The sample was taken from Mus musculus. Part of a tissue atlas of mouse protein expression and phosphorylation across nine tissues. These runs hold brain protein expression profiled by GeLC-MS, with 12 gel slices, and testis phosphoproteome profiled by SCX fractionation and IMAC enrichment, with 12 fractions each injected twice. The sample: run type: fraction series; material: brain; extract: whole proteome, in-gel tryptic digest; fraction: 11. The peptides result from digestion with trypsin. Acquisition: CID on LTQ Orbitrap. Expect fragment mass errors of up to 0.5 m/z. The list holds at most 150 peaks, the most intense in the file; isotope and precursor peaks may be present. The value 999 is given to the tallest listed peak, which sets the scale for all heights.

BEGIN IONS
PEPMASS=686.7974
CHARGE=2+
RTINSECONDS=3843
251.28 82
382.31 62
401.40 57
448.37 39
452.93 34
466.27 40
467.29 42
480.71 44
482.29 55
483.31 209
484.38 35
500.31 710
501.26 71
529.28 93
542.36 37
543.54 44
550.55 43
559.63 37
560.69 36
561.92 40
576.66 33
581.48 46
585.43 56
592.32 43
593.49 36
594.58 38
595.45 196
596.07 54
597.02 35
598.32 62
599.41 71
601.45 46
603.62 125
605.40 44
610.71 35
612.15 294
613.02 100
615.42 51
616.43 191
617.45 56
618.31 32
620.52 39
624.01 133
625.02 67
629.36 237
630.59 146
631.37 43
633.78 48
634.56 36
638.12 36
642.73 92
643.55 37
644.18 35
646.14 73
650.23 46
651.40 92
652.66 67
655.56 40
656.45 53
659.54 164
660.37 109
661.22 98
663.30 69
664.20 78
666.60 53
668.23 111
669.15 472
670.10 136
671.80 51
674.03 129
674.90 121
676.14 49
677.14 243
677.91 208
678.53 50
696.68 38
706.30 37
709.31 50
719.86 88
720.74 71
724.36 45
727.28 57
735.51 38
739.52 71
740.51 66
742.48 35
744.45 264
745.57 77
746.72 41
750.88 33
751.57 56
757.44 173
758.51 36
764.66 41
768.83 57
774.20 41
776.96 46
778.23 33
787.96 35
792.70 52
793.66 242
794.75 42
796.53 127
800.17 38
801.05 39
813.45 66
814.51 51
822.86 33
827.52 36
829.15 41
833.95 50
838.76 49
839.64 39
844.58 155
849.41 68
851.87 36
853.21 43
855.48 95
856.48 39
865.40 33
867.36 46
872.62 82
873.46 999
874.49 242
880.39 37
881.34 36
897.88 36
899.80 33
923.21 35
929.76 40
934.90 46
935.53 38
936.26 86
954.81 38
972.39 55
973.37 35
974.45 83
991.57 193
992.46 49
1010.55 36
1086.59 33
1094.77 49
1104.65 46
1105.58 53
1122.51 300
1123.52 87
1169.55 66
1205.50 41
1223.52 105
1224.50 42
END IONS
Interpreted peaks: 251.28 y2, 382.31 y3, 482.29 b5-H2O, 483.31 b5-NH3, 484.38 b5-NH3 13C, 500.31 b5, 501.26 b5 13C, 529.28 y4, 598.32 y5-H2O, 616.43 y5, 617.45 y5 13C, 629.36 b6, 744.45 y6, 745.57 y6 13C, 757.44 b7, 758.51 b7 13C, 844.58 b8, 855.48 y7-H2O, 873.46 y7, 874.49 y7 13C, 974.45 b9-NH3, 991.57 b9, 992.46 b9 13C, 1086.59 y9, 1105.58 b10-NH3, 1122.51 b10, 1123.52 b10 13C, 1169.55 y10-H2O, 1223.52 b11, 1224.50 b11 13C
Top candidate: NATNVEQSFMTM
Probability: 99%
Error: +0.3 ppm | Share of listed intensity explained: 38% | Protein's organism: Mus musculus | Residues the ladder does not order: N1-T3, N4-V5